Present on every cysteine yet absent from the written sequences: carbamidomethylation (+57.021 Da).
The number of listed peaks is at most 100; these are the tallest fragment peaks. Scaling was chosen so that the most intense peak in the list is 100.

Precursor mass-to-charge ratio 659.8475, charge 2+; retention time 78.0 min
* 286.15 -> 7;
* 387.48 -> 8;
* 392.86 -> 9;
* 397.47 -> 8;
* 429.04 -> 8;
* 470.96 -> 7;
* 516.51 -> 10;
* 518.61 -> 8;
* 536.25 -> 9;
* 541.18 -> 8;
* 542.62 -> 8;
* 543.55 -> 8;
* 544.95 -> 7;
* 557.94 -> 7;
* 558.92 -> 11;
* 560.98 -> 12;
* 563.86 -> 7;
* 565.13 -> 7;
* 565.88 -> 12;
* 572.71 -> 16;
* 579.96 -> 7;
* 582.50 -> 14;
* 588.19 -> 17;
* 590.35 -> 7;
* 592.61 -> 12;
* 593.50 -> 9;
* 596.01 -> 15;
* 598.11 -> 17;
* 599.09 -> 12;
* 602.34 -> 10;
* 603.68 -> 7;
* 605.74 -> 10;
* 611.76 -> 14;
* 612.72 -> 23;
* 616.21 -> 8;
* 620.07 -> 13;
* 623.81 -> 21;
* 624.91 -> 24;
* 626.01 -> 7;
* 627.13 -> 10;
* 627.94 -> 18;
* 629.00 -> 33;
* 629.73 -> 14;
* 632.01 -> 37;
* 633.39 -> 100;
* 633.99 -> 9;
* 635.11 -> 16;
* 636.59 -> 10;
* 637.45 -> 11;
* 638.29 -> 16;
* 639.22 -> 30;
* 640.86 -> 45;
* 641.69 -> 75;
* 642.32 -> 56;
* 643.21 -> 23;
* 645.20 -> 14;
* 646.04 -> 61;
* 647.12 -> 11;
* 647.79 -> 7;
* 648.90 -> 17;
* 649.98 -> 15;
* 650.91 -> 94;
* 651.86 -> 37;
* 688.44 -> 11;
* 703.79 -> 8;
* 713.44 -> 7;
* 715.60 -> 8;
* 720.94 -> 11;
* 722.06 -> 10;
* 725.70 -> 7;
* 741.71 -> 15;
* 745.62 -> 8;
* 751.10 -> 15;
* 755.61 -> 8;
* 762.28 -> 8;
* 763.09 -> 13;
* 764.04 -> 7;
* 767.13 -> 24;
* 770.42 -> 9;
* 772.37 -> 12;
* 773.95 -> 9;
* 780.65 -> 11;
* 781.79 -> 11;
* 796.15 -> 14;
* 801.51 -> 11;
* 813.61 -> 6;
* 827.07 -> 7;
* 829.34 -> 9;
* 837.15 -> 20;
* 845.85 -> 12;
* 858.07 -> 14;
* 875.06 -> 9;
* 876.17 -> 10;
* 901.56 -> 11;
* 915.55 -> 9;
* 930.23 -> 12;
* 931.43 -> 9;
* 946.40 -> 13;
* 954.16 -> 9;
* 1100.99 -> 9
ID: AFGIESDILEPK
Certainty: 0.90
Not ruled out: none
PTMs: none; Molecular formula: C60H95N13O20; Theoretical neutral mass: 1317.6816 Da; Precursor mass error: -0.9 ppm; Matched intensity: 8%; Backbone bonds with an ion: 2 of 11; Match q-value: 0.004; Protein: Sarcosine dehydrogenase, mitochondrial (PIBRA_LOCUS3525, A0A9P0X8N7); Order not fixed by the main ion series: A1-E5, S6-L9, E10-K12
Ions assigned: precursor-H2O²⁺ at 650.91 | y7 at 801.51 | b9 at 946.40

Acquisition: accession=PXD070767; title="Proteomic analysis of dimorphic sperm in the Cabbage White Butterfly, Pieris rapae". The sample is from Pieris rapae rapae. The sample: health: wild-caught adult male. Proteins were cut into peptides with trypsin. The instrument in this experiment was Orbitrap Fusion Lumos; ions were fragmented by CID. Fragments were measured at unit resolution, so match them within 0.5 m/z.